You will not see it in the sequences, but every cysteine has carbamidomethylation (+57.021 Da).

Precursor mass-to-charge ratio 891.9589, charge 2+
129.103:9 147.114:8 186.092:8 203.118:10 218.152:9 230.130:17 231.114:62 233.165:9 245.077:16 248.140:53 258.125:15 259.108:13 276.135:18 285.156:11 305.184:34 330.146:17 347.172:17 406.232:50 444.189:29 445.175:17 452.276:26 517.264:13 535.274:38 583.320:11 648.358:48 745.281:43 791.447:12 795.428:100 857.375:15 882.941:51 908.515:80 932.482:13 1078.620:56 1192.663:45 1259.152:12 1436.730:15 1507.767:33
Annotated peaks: 129.103 y1-H2O+ | 147.114 y1+ | 218.152 y2+ | 245.077 int(DE) | 248.140 a2+ | 258.125 b2-H2O+ | 259.108 b2-NH3+ | 276.135 b2+ | 285.156 int(NGL) | 305.184 y3+ | 330.146 b3-NH3+ | 347.172 b3+ | 406.232 y4+ | 444.189 b4-H2O+ | 445.175 b4-NH3+ | 517.264 y5-H2O+ | 535.274 y5+ | 648.358 y6+ | 745.281 b7-NH3+ | 795.428 y7+ | 857.375 b8-H2O+ | 882.941 p-H2O++ | 908.515 y8+ | 1078.620 y10+ | 1192.663 y11+ | 1436.730 y13+ | 1507.767 y14+
Likeliest peptide: QFADENGLIFLETSAK [high, 99%]
Calculated mass: 1781.8836 Da | Mass error: +11.0 ppm | Share of listed intensity explained: 83% | Backbone bonds with an ion: 12 of 15 | Measured neutral mass: 1781.903 Da

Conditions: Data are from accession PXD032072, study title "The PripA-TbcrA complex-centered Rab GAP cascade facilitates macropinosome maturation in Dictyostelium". Derived from Dictyostelium discoideum. Digestion was done with trypsin. The peptide ions were fragmented by HCD; the mass spectrometer was Q Exactive.